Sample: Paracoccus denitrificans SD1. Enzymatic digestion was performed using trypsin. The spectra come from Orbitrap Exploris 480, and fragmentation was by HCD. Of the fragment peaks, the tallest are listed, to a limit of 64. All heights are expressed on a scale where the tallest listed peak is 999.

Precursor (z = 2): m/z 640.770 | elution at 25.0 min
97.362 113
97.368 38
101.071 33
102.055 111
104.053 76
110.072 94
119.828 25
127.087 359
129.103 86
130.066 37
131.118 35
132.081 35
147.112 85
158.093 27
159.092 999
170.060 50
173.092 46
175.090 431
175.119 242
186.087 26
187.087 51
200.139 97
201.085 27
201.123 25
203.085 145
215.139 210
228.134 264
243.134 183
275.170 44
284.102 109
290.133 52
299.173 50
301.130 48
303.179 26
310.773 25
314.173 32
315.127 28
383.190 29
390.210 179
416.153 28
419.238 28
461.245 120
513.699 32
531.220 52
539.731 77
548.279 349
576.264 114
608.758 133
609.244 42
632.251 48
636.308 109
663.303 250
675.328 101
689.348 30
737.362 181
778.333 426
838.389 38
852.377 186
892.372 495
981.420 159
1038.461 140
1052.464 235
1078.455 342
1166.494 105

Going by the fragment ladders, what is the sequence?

The neutral mass is 1279.525 Da for the 2+ precursor at m/z 640.770.

y ladder (C-terminus first), start = water + proton (19.018):
y1 175.119: +156.101 = R
y2 303.179: +128.060 = Q
y3 390.210: +87.031 = S
y4 461.245: +71.035 = A
y5 548.279: +87.034 = S
y6 663.303: +115.024 = D
y7 778.333: +115.030 = D
y8 892.372: +114.039 = N
y9 1078.455: +186.083 = W
From the final y ion to the whole peptide (MH+): 202.08 = a gap that fits A + M, or C + V, or D + S, or T + T (order open)

From these steps alone: [202.08 Da]WNDDSASQR.

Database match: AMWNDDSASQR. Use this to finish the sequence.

202.08 = AM (calculated 202.078)
Whole peptide: calculated 1279.525 Da, measured 1279.525.

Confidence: 99%
Fragment annotation:
175.119 → y1 +R
303.179 → y2 +Q
390.210 → y3 +S
461.245 → y4 +A
548.279 → y5 +S
663.303 → y6 +D
778.333 → y7 +D
892.372 → y8 +N
1078.455 → y9 +W
539.731 → y9(2+)
203.085 → b2 +AM
158.093 → y1-NH3
531.220 → y9-NH3(2+)
175.090 → a2
632.251 → precursor-NH3(2+)
301.130 → internal-WN
101.071 → immonium Q
104.053 → immonium M
159.092 → immonium W
Likely also present: LEAEYVGEDGAK (2+, m/z 640.80): y1 147.112, b2 243.134, y3 275.170, b3 314.173, y6 576.264, y7 675.328, y8 838.389